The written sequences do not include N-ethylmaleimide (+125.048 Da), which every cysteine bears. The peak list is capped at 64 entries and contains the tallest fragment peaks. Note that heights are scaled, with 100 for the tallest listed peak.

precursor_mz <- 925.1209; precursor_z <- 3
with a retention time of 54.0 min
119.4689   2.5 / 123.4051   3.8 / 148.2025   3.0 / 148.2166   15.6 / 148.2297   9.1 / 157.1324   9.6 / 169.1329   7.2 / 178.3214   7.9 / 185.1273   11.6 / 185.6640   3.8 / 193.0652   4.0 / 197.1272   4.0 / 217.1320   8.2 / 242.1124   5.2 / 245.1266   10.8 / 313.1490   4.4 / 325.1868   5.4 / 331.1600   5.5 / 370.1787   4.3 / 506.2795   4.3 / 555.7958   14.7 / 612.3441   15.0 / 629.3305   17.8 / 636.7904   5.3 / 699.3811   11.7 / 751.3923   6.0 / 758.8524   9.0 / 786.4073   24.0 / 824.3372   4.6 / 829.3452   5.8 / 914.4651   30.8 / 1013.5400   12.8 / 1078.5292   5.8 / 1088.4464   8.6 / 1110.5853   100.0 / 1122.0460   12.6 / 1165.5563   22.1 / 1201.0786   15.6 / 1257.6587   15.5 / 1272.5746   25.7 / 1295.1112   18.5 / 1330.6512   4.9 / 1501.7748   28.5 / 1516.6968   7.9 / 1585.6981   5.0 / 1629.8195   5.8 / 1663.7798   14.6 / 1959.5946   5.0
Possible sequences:
1. LASTASSSSSHQQPFFPVQSSPSGPVR, 99%
Modifications: none; Elemental formula: C120H185N35O41; Calculated monoisotopic mass: 2772.3467 Da; Precursor error: -2.1 ppm; Bond coverage: 15 of 26; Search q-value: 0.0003; Protein: Ribosomal protein S9/S16-domain containing protein (FGENESH: predicted gene_3.396, A0A0K3C8M3); Position in protein: 21-47; Order not shown by the fragments: S3-T4, S8-Q12, P14-F15, P22-R27
Explained peaks: 157.1324 = a2+; 169.1329 = internal-PV-CO; 185.1273 = b2+; 197.1272 = internal-PV; 217.1320 = internal-PF-CO; 242.1124 = internal-PSG; 245.1266 = internal-PF; 325.1868 = internal-PVQ; 331.1600 = internal-ASTA; 555.7958 = y11++; 612.3441 = y6+; 629.3305 = y12++; 636.7904 = b13++; 699.3811 = y7+; 751.3923 = y14++; 758.8524 = b15++; 786.4073 = y8+; 914.4651 = y9+; 1013.5400 = y10+; 1078.5292 = y20++; 1110.5853 = y11+; 1122.0460 = y21++; 1165.5563 = y22++; 1201.0786 = y23++; 1257.6587 = y12+; 1272.5746 = b13+; 1295.1112 = y25++; 1330.6512 = y26++; 1501.7748 = y14+; 1516.6968 = b15+; 1629.8195 = y15+; 1663.7798 = b16+

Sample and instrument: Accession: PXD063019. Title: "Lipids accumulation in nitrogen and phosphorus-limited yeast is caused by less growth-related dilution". Organisms in this study: Yarrowia lipolytica and Rhodotorula toruloides. Experimental condition: strain: IFO0880; material: cells; method: label-free data-dependent acquisition, Orbitrap Fusion Lumos. Protease for the digest: trypsin. The method of fragmentation was HCD.